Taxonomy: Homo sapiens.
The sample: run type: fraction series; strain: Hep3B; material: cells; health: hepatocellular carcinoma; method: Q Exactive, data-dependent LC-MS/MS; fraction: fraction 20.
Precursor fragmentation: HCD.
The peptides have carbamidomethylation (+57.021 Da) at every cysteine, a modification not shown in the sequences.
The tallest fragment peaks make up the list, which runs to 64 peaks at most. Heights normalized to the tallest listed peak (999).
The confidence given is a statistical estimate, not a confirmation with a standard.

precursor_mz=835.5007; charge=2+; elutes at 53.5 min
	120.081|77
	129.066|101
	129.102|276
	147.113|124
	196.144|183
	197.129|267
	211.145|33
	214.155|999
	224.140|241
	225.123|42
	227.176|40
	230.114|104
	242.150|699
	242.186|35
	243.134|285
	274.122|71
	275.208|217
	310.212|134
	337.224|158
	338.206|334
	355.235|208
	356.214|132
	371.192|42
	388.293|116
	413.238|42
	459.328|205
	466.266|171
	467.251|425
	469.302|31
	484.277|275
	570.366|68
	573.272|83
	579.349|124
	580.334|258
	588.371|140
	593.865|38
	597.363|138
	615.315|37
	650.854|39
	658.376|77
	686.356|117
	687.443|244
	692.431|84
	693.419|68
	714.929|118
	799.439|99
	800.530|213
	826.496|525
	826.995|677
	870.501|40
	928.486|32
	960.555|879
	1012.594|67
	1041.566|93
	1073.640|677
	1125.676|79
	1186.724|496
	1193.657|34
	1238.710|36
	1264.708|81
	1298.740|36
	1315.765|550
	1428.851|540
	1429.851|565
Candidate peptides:
#1 QIIELLCIVEALKK	very high
Formula: C76H136N18O21S | Matched intensity: 86% | Bonds covered: 12 of 13 | Protein: CD2-associated protein (CD2AP, Q9Y5K6) | Protein's organism: Homo sapiens
Fragment assignments:
129.102  y1-H2O+
147.113  y1+
214.155  a2+
224.140  b2-H2O+
225.123  b2-NH3+
227.176  int. II
242.150  b2+
242.186  int. LK
243.134  int. IE
274.122  int. LC
275.208  y2+
337.224  b3-H2O+
338.206  b3-NH3+
355.235  b3+
388.293  y3+
413.238  int. IVEA
459.328  y4+
466.266  b4-H2O+
467.251  b4-NH3+
469.302  int. IIEL
484.277  b4+
570.366  y5-H2O+
579.349  b5-H2O+
580.334  b5-NH3+
588.371  y5+
593.865  y10++
597.363  b5+
687.443  y6+
692.431  b6-H2O+
693.419  b6-NH3+
714.929  y12++
800.530  y7+
826.496  precursor-H2O++
826.995  precursor-NH3++
960.555  y8+
1073.640  y9+
1186.724  y10+
1193.657  b10-H2O+
1264.708  b11-H2O+
1298.740  y11-NH3+
1315.765  y11+
1428.851  y12+
1429.851  y12+ isotope